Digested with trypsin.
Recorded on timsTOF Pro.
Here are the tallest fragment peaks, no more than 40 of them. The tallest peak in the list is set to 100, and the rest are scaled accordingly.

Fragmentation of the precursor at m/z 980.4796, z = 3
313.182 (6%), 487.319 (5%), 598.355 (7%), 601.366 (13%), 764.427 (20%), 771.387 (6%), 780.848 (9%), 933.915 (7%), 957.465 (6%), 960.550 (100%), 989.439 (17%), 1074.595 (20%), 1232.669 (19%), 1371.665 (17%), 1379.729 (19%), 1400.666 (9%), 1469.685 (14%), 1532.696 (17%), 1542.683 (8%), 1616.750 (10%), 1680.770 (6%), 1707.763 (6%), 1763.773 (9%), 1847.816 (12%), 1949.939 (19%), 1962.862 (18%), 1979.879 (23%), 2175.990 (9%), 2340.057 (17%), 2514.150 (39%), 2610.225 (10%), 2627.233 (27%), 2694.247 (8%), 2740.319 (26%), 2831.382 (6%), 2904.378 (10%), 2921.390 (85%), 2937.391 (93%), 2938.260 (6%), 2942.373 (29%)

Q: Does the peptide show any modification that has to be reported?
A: Affirmative: carbamidomethylation on C14.

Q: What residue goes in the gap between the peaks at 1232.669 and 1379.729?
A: For a gap of 147.060, the match is phenylalanine (F), with residue mass 147.068.

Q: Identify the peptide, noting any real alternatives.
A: AQLLTASDREDEAC[+57.0215]FGTNPVYNIQVK - 99%

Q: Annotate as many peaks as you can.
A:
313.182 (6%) b3, 487.319 (5%) y4, 598.355 (7%) b6, 601.366 (13%) y5, 764.427 (20%) y6, 771.387 (6%) unknown, 780.848 (9%) b14^2, 933.915 (7%) unknown, 957.465 (6%) unknown, 960.550 (100%) y8, 989.439 (17%) unknown, 1074.595 (20%) y9, 1232.669 (19%) y11, 1371.665 (17%) unknown, 1379.729 (19%) y12, 1400.666 (9%) b13, 1469.685 (14%) unknown, 1532.696 (17%) unknown, 1542.683 (8%) b14-H2O, 1616.750 (10%) unknown, 1680.770 (6%) unknown, 1707.763 (6%) b15, 1763.773 (9%) unknown, 1847.816 (12%) b17-H2O, 1949.939 (19%) unknown, 1962.862 (18%) b18-NH3, 1979.879 (23%) b18, 2175.990 (9%) b20, 2340.057 (17%) unknown, 2514.150 (39%) y22, 2610.225 (10%) y23-NH3, 2627.233 (27%) y23, 2694.247 (8%) b24, 2740.319 (26%) y24, 2831.382 (6%) unknown, 2904.378 (10%) unknown, 2921.390 (85%) unknown, 2937.391 (93%) unknown, 2938.260 (6%) unknown, 2942.373 (29%) unknown